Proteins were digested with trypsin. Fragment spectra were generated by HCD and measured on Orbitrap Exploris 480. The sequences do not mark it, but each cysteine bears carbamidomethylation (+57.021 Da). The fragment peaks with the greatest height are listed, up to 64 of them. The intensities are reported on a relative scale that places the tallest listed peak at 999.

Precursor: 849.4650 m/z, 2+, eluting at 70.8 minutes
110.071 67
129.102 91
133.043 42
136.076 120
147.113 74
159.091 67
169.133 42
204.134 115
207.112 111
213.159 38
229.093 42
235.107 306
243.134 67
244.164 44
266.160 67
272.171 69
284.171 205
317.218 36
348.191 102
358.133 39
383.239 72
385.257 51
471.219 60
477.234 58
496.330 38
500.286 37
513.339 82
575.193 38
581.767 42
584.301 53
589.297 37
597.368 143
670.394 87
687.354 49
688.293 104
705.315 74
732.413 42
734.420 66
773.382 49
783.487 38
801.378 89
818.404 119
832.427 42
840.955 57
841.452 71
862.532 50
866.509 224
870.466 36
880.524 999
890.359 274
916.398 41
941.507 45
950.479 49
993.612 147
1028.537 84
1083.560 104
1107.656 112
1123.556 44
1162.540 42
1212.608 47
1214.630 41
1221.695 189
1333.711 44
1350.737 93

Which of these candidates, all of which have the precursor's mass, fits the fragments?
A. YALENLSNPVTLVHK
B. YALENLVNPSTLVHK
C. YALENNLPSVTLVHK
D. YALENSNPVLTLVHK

C (YALENNLPSVTLVHK). b and y ions matched in the spectrum: 12 for A, 12 for B, 15 for C and 12 for D.

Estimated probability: 99%
Ions assigned:
147.113 → y1
284.171 → y2
383.239 → y3
597.368 → y5
880.524 → y8
993.612 → y9
1107.656 → y10
1221.695 → y11
1350.737 → y12
732.413 → y13^2+
235.107 → b2
348.191 → b3
477.234 → b4
705.315 → b6
818.404 → b7
129.102 → y1-H2O
266.160 → y2-H2O
1333.711 → y12-NH3
688.293 → b6-NH3
801.378 → b7-NH3
207.112 → a2
840.955 → parent-NH3^2+
213.159 → int LV
229.093 → int NN
243.134 → int LE
358.133 → int ENN
471.219 → int LENN
110.071 → Imm-H
136.076 → Imm-Y
841.452 → parent-NH3^2+ iso1